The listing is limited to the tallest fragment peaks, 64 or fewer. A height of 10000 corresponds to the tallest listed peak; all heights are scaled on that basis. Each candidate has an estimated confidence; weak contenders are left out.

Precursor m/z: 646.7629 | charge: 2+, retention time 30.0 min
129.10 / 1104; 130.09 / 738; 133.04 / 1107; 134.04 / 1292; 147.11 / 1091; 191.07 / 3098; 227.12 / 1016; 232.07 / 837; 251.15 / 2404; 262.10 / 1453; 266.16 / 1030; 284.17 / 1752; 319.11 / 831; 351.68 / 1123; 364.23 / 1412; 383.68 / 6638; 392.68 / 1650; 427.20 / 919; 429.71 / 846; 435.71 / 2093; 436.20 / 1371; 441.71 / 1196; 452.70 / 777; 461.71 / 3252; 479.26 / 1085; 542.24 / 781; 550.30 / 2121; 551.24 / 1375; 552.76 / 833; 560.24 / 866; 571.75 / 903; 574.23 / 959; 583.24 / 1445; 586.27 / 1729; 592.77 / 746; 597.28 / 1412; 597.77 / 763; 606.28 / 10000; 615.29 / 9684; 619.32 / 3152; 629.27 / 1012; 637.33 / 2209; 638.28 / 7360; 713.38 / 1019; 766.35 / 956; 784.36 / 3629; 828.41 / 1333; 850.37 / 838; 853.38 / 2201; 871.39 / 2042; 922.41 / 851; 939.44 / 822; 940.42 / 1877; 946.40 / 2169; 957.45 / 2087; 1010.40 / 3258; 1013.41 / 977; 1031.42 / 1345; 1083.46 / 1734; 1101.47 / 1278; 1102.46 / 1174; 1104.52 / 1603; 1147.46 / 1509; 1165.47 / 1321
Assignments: y1 +D (134.04), y2 +G (191.07), y3 +A (262.10), b2 +IH (251.15), b3 +L (364.23), b4 +D (479.26), b5 +A (550.30), b6 +S (637.33), b7 +M[+15.9949] (784.36), b7(2+) (392.68), b8 +S (871.39), b8(2+) (436.20), b9 +C[+57.0215] (1031.42), b10 +A (1102.46), b6-H2O (619.32), b7-H2O (766.35), b7-H2O(2+) (383.68), b8-H2O (853.38), b8-H2O(2+) (427.20), b9-H2O (1013.41), int. SC[+57.0215]A (319.11), C(cam) immonium (133.04)
Sequence: IHLDASM[+15.9949]SC[+57.0215]AGD
Match confidence: near certain
Elemental formula: C50H81N15O21S2 | Mass error: -4.7 ppm | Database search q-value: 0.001 | Specificity: one end was not made by the enzyme | Order not shown by the fragments: I1-H2

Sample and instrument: Cleavage enzyme: trypsin. Note that the data were acquired on Orbitrap Fusion Lumos with HCD fragmentation.